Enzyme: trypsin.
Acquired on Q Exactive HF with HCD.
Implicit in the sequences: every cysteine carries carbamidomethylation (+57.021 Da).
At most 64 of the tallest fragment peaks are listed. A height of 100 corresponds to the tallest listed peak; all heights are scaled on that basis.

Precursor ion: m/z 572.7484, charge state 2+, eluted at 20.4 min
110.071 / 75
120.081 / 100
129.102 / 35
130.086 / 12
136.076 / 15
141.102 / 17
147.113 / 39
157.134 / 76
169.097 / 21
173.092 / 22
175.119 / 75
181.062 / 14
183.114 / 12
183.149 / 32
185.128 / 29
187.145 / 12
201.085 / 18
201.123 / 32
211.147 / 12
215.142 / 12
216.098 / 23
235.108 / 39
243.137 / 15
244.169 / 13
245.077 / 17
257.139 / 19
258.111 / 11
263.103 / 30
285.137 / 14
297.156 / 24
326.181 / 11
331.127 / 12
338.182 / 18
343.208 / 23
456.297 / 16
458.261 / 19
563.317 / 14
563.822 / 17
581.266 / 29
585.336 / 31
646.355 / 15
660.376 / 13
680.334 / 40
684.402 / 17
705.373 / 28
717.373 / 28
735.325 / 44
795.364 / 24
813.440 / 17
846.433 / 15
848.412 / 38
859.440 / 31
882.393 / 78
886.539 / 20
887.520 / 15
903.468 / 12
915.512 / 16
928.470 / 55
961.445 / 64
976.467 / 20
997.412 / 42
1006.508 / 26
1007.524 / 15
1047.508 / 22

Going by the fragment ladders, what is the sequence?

Precursor neutral mass is 1143.482 Da (m/z 572.7484, charge state 2+).

In the y series, reading runs from the C-terminus and begins at water plus a proton (19.018):
y1 175.119: +156.101 = R
y2 338.182: +163.063 = Y
y4 581.266: +243.084 = a gap that fits D + Q, or E + N, or G + W (order open)
y5 680.334: +99.068 = V
y6 795.364: +115.030 = D
y7 882.393: +87.029 = S
y8 997.412: +115.019 = D
The gap from the last y ion to the whole peptide (MH+) is 147.08, which corresponds to F

These steps get as far as FDSDV[243.084]YR, leaving the gaps open.

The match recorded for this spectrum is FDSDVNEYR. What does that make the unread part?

Gap 243.084 -> NE (243.086)
Calculated mass 1143.483 Da; observed 1143.482 Da.

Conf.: 0.99
Marked peaks:
  120.081 imm F
  136.076 imm Y
  175.119 y1
  235.108 a2
  263.103 b2
  338.182 y2
  581.266 y4
  680.334 y5
  795.364 y6
  882.393 y7
  997.412 y8